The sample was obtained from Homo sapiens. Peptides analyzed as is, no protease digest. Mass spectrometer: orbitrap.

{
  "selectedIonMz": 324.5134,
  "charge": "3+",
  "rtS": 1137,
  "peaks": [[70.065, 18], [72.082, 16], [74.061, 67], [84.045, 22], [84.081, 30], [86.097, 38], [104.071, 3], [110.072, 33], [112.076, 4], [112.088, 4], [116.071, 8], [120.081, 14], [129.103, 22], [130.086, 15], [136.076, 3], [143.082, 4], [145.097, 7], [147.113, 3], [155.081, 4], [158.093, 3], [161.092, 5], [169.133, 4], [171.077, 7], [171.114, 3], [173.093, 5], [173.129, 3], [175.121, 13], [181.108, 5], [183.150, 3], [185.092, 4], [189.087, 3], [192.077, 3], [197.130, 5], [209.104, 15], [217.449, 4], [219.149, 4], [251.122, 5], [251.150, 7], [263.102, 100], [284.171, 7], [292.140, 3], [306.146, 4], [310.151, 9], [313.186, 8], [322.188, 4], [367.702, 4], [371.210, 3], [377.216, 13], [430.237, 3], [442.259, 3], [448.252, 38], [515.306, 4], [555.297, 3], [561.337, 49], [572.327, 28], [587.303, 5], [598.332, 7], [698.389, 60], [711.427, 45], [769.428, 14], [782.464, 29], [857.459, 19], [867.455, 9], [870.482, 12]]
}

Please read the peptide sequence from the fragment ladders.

The precursor at m/z 324.5134, charge 3+, has a neutral mass of 970.518 Da.

y ladder from the C-terminus, baseline water + proton = 19.018:
y1 175.121: +156.103 = R
y3 377.216: +202.095 = a gap, perhaps A + M, or C + V, or T + T
y4 448.252: +71.036 = A
y5 561.337: +113.085 = L/I
y6 698.389: +137.052 = H
y7 769.428: +71.039 = A
y8 870.482: +101.054 = T
Whole peptide (MH+) minus the last y ion: 101.04 = T

Result: TTAHLA(202.095 Da)R, incomplete where a mass is shown. Read L as L or I.

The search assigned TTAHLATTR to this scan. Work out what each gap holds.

TT weighs 202.095, for the gap of 202.095.
Peptide mass: 970.520 Da (calculated).

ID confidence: secure
Fragment ions: 74.061 a1, 86.097 immonium L/I, 110.072 immonium H, 112.088 immonium R-NH3, 158.093 y1-NH3, 175.121 y1, 185.092 b2-H2O, 292.140 int. TAH-H2O, 310.151 int. TAH, 322.188 int. AHL, 377.216 y3, 430.237 y4-H2O, 448.252 y4, 561.337 y5, 698.389 y6, 769.428 y7, 870.482 y8